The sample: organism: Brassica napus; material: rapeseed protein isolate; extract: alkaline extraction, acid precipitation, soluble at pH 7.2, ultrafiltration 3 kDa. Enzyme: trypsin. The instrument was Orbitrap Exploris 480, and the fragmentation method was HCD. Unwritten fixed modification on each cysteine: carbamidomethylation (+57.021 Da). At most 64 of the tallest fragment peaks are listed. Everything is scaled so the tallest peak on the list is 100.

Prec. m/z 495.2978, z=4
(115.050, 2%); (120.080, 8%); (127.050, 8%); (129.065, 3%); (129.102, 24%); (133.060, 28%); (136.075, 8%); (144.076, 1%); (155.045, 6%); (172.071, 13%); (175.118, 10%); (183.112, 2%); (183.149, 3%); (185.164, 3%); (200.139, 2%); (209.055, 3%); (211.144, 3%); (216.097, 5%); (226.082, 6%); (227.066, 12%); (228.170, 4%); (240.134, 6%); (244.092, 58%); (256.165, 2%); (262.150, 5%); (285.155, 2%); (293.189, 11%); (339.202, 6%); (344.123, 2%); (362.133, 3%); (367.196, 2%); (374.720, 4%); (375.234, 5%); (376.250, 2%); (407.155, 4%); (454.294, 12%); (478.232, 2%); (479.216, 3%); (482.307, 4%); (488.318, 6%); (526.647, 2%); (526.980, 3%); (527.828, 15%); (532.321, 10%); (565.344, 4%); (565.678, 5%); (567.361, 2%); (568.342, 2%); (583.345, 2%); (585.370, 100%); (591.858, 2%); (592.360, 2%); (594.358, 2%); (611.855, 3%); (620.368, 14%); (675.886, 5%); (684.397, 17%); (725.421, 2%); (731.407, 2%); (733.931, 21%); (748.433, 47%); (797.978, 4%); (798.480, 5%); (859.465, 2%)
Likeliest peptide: GNIVKVQGQFGVIRPPLR - 99%
Modifications: none
Chemical formula: C90H152N28O22
Monoisotopic mass: 1977.1636 Da
Precursor error: -0.8 ppm
Intensity explained: 30%
Precursor neutral mass: 1977.162 Da
Order not shown by the fragments: G1-N2, G11-V12, I13-R14, P15-L17
Peaks accounted for:
(115.050, 2%) "unknown"; (120.080, 8%) "imm(F)"; (127.050, 8%) "unknown"; (129.065, 3%) "unknown"; (129.102, 24%) "unknown"; (133.060, 28%) "unknown"; (136.075, 8%) "unknown"; (144.076, 1%) "a2"; (155.045, 6%) "b2-NH3"; (172.071, 13%) "b2"; (175.118, 10%) "y1"; (183.112, 2%) "unknown"; (183.149, 3%) "unknown"; (185.164, 3%) "unknown"; (200.139, 2%) "unknown"; (209.055, 3%) "unknown"; (211.144, 3%) "unknown"; (216.097, 5%) "unknown"; (226.082, 6%) "unknown"; (227.066, 12%) "unknown"; (228.170, 4%) "unknown"; (240.134, 6%) "unknown"; (244.092, 58%) "unknown"; (256.165, 2%) "unknown"; (262.150, 5%) "unknown"; (285.155, 2%) "b3"; (293.189, 11%) "unknown"; (339.202, 6%) "unknown"; (344.123, 2%) "unknown"; (362.133, 3%) "unknown"; (367.196, 2%) "b4-NH3"; (374.720, 4%) "unknown"; (375.234, 5%) "unknown"; (376.250, 2%) "y6(2+)"; (407.155, 4%) "unknown"; (454.294, 12%) "y8(2+)"; (478.232, 2%) "unknown"; (479.216, 3%) "unknown"; (482.307, 4%) "y4"; (488.318, 6%) "unknown"; (526.647, 2%) "unknown"; (526.980, 3%) "unknown"; (527.828, 15%) "y9(2+)"; (532.321, 10%) "y14(3+)"; (565.344, 4%) "y15(3+)"; (565.678, 5%) "y15(3+) M+1"; (567.361, 2%) "unknown"; (568.342, 2%) "unknown"; (583.345, 2%) "y10-NH3(2+)"; (585.370, 100%) "unknown"; (591.858, 2%) "y10(2+)"; (592.360, 2%) "y10(2+) M+1"; (594.358, 2%) "b6-NH3"; (611.855, 3%) "y11-NH3(2+)"; (620.368, 14%) "y11(2+)"; (675.886, 5%) "y12-NH3(2+)"; (684.397, 17%) "y12(2+)"; (725.421, 2%) "y13-NH3(2+)"; (731.407, 2%) "unknown"; (733.931, 21%) "y13(2+)"; (748.433, 47%) "unknown"; (797.978, 4%) "y14(2+)"; (798.480, 5%) "y14(2+) M+1"; (859.465, 2%) "unknown"